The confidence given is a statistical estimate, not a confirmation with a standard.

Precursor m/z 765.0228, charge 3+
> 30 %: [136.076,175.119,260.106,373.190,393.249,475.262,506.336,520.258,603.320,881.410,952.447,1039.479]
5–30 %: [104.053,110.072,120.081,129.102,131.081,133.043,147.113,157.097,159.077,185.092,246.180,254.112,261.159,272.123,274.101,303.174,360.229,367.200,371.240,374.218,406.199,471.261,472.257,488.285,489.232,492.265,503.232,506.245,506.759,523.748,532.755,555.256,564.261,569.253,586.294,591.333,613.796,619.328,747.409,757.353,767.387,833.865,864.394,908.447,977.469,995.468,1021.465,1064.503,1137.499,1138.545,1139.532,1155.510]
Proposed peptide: SPSLLEHGSSC(cam)VSADYQTAQR (very strong)
Calculated mass: 2292.0441 Da | Backbone bonds with an ion: 13 of 20 | Measured neutral mass: 2292.047 Da | Order taken from the database: S1-P2, L4-E6, H7-S9, S10-C11, D15-Y16
Fragment ions: 175.12: y1, 303.17: y2, 374.22: y3, 475.26: y4, 603.32: y5, 881.41: y7, 952.45: y8, 1039.48: y9, 1138.55: y10, 833.87: y15++, 185.09: b2, 272.12: b3, 908.45: b9, 1155.51: b11, 586.29: y5-NH3, 1021.47: y9-H2O, 254.11: b3-H2O, 367.20: b4-H2O, 977.47: b10-H2O, 1137.50: b11-H2O, 569.25: b11-H2O++, 157.10: a2, 131.08: internal SA-CO, 159.08: internal SA, 260.11: internal C(cam)V, 274.10: internal SAD, 110.07: Imm-H, 133.04: Imm-C(cam), 136.08: Imm-Y

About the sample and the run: Species: Homo sapiens. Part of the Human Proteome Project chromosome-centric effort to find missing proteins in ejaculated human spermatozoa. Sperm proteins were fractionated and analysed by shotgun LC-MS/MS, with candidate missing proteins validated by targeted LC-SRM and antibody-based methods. Experimental condition: material: ejaculated spermatozoa. The fragments were produced by HCD.